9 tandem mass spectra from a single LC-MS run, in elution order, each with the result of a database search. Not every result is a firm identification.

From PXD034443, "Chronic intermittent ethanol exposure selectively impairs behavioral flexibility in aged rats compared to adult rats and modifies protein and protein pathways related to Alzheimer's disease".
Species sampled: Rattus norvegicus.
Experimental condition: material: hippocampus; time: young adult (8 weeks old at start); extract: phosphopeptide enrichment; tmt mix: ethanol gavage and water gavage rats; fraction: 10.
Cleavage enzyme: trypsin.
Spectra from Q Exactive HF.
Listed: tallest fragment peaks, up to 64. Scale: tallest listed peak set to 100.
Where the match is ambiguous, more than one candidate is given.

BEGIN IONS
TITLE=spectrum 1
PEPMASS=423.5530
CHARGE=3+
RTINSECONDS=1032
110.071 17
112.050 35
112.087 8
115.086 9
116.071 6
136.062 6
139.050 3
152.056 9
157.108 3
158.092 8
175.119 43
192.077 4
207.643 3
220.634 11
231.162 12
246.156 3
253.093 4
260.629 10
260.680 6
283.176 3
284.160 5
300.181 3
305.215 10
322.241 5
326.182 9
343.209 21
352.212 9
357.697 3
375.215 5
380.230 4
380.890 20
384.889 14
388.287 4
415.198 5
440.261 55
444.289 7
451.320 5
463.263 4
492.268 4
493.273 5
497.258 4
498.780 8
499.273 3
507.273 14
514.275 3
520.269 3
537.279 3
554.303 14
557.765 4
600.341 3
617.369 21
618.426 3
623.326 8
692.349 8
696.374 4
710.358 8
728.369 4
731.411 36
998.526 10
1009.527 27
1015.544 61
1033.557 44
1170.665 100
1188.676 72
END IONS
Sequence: [TMTpro]-RSS[Phospho]NPPAR - 0.80; else [TMTpro]-RS[Phospho]SNPPAR - 0.20
Same sequence; the site is what is uncertain.
Fragment ions under the best match: R-NH3 immonium 112.087, y1-H2O 157.108, y1-NH3 158.092, y1 175.119, y4++ 220.634, b1++ 231.162, y2 246.156, tag ion 305.215, y3-NH3 326.182, y3 343.209, b4++ 415.198, y4 440.261, b6-H3PO4++ 463.263, b7-H3PO4++ 498.780, y5-NH3 537.279, y5 554.303, b3-H3PO4 617.369, y6-H3PO4 623.326, y7-H3PO4 710.358, b4-H3PO4 731.411

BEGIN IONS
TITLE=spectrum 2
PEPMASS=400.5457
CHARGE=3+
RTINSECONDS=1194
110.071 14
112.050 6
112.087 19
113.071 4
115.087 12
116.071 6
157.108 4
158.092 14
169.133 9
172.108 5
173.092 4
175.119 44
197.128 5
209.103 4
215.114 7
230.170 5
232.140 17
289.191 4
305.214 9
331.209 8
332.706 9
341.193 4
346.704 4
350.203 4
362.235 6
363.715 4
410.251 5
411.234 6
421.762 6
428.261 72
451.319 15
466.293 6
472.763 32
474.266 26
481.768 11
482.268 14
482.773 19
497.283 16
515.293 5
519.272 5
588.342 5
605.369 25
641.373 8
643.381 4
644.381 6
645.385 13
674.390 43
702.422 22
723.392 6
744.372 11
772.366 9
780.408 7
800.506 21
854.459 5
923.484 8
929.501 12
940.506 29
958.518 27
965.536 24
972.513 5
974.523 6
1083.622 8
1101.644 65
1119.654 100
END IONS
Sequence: [TMTpro]-GSRS[Phospho]PVGR - 0.98
Calculated mass: 1198.6144 Da
Cleavages seen: 6 of 7
Fragment ions: R-NH3 immonium 112.087, y1-H2O 157.108, y1-NH3 158.092, y1 175.119, y2-NH3 215.114, y2 232.140, tag ion 305.214, y3 331.209, b1 362.235, y4-H2O 410.251, y4-NH3 411.234, y4 428.261, y5-H3PO4 497.283, b3-NH3 588.342, b3 605.369, b4-H3PO4 674.390, a4 744.372, b4 772.366

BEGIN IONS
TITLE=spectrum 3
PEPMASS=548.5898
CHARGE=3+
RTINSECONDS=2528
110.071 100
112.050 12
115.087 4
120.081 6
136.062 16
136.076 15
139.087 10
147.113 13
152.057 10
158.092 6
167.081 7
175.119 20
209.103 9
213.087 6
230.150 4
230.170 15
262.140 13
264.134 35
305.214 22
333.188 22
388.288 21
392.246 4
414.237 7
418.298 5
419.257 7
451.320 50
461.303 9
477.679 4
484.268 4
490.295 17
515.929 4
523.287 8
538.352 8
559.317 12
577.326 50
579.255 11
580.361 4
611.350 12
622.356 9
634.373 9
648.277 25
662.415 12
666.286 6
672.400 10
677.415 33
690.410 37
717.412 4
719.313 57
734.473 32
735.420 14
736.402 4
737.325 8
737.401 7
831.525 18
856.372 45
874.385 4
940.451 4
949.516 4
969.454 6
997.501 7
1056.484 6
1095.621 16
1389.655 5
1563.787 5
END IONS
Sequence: [TMTpro]-NASIHAS[Phospho]MDSAR - 0.99
Calculated mass: 1642.7459 Da
Cleavages seen: 8 of 11
Fragment ions: H immonium 110.071, y1-NH3 158.092, y1 175.119, HA internal 209.103, tag ion 305.214, y3 333.188, b5++ 414.237, b1 419.257, y8++ 477.679, b7-H3PO4++ 484.268, b2 490.295, p-H3PO4+++ 515.929, b3-H2O 559.317, b3 577.326, y5 579.255, y6-H3PO4 648.277, a4 662.415, b4-H2O 672.400, b4 690.410, y7-H3PO4 719.313, y8-H3PO4 856.372, y9-H3PO4 969.454, y10-H3PO4 1056.484

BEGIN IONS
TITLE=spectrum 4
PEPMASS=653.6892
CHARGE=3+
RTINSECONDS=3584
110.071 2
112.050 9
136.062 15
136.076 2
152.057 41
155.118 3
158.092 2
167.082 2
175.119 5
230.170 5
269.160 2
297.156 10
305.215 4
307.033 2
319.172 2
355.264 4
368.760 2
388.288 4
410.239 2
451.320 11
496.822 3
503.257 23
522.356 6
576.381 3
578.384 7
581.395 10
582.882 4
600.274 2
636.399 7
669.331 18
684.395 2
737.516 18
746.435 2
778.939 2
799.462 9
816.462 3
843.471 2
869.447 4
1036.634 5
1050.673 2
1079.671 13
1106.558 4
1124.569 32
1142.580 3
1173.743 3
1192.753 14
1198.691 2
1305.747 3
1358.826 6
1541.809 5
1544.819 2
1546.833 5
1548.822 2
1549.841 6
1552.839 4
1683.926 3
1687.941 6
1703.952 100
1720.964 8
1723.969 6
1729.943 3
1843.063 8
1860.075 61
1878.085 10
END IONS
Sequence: [TMTpro]-K[TMTpro]PSASLPS[Phospho]PSGSR - 0.99
Calculated mass: 1958.0483 Da
Cleavages seen: 7 of 12
Fragment ions: y1-NH3 158.092, y1 175.119, tag ion 305.215, y3 319.172, b4++ 496.822, y5 503.257, b7-H2O++ 636.399, y7-H3PO4 669.331, b1 737.516, y9-H3PO4 869.447, b5 1079.671, y12-H3PO4 1124.569, b6 1192.753, b8-H3PO4 1358.826

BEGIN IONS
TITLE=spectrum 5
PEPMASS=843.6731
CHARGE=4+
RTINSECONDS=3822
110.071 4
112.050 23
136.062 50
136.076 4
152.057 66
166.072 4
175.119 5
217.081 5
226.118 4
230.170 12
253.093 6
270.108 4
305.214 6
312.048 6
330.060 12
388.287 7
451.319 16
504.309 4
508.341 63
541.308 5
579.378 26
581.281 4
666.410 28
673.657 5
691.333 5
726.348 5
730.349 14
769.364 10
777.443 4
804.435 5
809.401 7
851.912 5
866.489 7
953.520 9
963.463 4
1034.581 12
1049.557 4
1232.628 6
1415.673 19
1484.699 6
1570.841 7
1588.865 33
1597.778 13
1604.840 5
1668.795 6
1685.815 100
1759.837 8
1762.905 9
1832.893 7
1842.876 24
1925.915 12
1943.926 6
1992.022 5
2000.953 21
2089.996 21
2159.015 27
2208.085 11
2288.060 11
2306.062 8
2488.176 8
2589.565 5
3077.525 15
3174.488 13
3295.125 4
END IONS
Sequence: [TMTpro]-AQPAHRS[Phospho]PADSLSGTTGASELSAESAGK[TMTpro] - 0.98
Calculated mass: 3370.6651 Da
Cleavages seen: 14 of 27
Fragment ions: H immonium 110.071, SE internal 217.081, QP internal 226.118, tag ion 305.214, y1 451.319, b2 504.309, y2 508.341, y3 579.378, y4 666.410, b17+++ 673.657, b19+++ 726.348, b20+++ 769.364, y5-H2O 777.443, b13++ 851.912, y6 866.489, y7 953.520, b7-H3PO4 1034.581, b10 1415.673, b11-H2O 1484.699, b12-H2O 1597.778, b13-H3PO4 1604.840, b14 1759.837, b15-H3PO4 1762.905, b15-H2O 1842.876, b16-H2O 1943.926, b18-H3PO4 1992.022, b17-H2O 2000.953, b18 2089.996, b19-H2O 2159.015, b20-H3PO4 2208.085, b20-H2O 2288.060, b20 2306.062, b22-H2O 2488.176

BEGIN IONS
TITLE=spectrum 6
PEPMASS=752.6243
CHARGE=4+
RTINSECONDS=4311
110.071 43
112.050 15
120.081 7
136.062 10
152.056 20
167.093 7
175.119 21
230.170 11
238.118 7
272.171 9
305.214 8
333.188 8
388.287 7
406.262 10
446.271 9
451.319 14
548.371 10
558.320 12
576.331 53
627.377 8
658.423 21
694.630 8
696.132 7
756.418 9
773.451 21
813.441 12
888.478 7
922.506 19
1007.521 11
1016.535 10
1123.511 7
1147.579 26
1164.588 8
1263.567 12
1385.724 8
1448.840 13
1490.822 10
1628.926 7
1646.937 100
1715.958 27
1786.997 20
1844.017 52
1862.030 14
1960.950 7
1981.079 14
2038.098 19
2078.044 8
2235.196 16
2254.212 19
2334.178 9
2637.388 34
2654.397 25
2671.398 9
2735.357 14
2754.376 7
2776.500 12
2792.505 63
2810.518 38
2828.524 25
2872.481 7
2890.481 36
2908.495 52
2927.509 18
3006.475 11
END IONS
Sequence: [TMTpro]-TST[Phospho]PTGHGAS[Phospho]PTK[TMTpro]QDDLVISAR - 0.65; else [TMTpro]-TS[Phospho]TPTGHGAS[Phospho]PTK[TMTpro]QDDLVISAR - 0.30
Same sequence; the site is what is uncertain.
Fragment ions under the best match: H immonium 110.071, y1 175.119, tag ion 305.214, y3 333.188, b1 406.262, y4 446.271, b3-H3PO4 576.331, y6 658.423, y7-NH3 756.418, y7 773.451, y8 888.478, y15-H3PO4++ 922.506, y9 1016.535, b8 1123.511, b10-H3PO4 1263.567, y10 1448.840, y12-H2O 1628.926, y12 1646.937, y13-H3PO4 1715.958, y14-H3PO4 1786.997, y15-H3PO4 1844.017, y16-H3PO4 1981.079, y17-H3PO4 2038.098, y19 2334.178

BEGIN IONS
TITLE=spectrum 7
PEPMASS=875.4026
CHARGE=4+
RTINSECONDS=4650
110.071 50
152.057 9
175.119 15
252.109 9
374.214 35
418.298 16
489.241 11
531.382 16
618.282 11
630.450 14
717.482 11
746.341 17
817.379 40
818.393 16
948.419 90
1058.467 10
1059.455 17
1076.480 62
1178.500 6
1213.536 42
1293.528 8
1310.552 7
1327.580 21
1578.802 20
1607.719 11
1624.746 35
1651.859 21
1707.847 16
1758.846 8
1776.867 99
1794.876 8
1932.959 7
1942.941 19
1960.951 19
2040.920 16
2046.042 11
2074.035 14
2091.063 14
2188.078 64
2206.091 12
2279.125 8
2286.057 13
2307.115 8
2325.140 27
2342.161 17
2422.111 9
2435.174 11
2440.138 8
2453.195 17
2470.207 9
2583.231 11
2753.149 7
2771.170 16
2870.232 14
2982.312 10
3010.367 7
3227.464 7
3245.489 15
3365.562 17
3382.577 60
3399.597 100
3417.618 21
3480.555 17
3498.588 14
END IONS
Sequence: [TMTpro]-LLVSMC[Carbamidomethyl]QGNRDES[Phospho]PSINHQMAQEDAQR - 0.98
Calculated mass: 3497.5812 Da
Cleavages seen: 17 of 26
Fragment ions: H immonium 110.071, y1 175.119, NH internal 252.109, y3 374.214, b1 418.298, y4 489.241, b2 531.382, y5 618.282, b3 630.450, b4 717.482, y6 746.341, y7 817.379, y8 948.419, y9-H2O 1058.467, y9-NH3 1059.455, y9 1076.480, y10 1213.536, y11-NH3 1310.552, y11 1327.580, b11 1578.802, y14-NH3 1607.719, y14 1624.746, b12 1707.847, b13-H3PO4 1776.867, b15-H3PO4 1960.951, b15-H2O 2040.920, b16-H3PO4 2074.035, b17-H3PO4 2188.078, b17 2286.057, b18-H3PO4 2325.140, b19-H3PO4 2453.195, y24-H3PO4 2771.170, y25-H3PO4 2870.232, b23 3010.367, p 3498.588

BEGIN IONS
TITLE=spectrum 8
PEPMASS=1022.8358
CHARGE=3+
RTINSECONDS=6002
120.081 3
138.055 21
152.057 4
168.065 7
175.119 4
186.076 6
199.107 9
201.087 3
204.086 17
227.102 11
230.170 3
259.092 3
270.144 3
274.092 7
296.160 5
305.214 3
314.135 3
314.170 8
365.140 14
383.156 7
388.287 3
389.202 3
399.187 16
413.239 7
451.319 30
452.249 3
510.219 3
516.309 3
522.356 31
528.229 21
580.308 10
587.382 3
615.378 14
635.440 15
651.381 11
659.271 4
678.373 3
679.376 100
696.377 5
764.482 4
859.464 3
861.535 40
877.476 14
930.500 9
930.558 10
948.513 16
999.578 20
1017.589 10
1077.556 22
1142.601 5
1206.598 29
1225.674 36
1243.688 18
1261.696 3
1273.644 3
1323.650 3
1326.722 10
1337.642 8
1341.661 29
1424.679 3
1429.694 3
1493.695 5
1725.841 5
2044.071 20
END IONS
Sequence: [TMTpro]-M[Oxidation]QVPTAEEMSSLTPESS[Phospho]PELAK[TMTpro] - 0.95
Calculated mass: 3065.4835 Da
Cleavages seen: 15 of 21
Fragment ions: PT internal 199.107, AE internal 201.087, PE internal 227.102, EE internal 259.092, PTA internal 270.144, ELA-H2O internal 296.160, tag ion 305.214, PES internal 314.135, ELA internal 314.170, SSLT internal 389.202, PTAE internal 399.187, y1 451.319, b1 452.249, b2-CH4SO 516.309, y2 522.356, PTAEE internal 528.229, b2 580.308, b3-CH4SO 615.378, y3 635.440, a3 651.381, PTAEEM internal 659.271, b3 679.376, y4 764.482, b5-H2O 859.464, y5 861.535, b5 877.476, b6-H2O 930.500, y6-H3PO4 930.558, b6 948.513, y7-H3PO4 1017.589, b7 1077.556, b8-CH4SO 1142.601, b8 1206.598, y9-H3PO4 1243.688, b9-CH4SO 1273.644, y9-H2O 1323.650, b9 1337.642, y9 1341.661, b10 1424.679, b11-H2O 1493.695, b13 1725.841

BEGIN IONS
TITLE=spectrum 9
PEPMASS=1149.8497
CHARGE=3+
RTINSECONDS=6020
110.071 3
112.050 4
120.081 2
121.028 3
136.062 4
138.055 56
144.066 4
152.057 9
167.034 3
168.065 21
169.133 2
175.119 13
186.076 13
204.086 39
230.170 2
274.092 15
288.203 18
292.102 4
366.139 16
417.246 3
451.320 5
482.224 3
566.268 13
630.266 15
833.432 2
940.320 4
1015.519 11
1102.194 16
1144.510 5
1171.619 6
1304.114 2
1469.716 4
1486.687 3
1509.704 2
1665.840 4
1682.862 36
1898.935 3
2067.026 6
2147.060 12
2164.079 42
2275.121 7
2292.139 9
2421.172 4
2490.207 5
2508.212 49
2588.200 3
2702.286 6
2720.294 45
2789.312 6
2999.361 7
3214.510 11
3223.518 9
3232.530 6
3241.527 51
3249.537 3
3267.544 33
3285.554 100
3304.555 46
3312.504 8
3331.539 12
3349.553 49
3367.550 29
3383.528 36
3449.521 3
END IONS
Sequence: [Acetyl]-M[Oxidation]NRTS[Phospho]PDSEQPPASEPVWERPWSVEEIR - 0.95
Calculated mass: 3446.5238 Da
Cleavages seen: 13 of 27
Fragment ions: y1 175.119, y2 288.203, y3 417.246, PPASE internal 482.224, b5-H3PO4 630.266, b7 940.320, y8 1015.519, y9 1171.619, y11-NH3 1469.716, y13-NH3 1665.840, y13 1682.862, y15 1898.935, y17 2067.026, y18-NH3 2147.060, y18 2164.079, y19-NH3 2275.121, y19 2292.139, y20 2421.172, y21-H2O 2490.207, y21 2508.212, y23-H2O 2702.286, y23 2720.294, y24-H3PO4 2789.312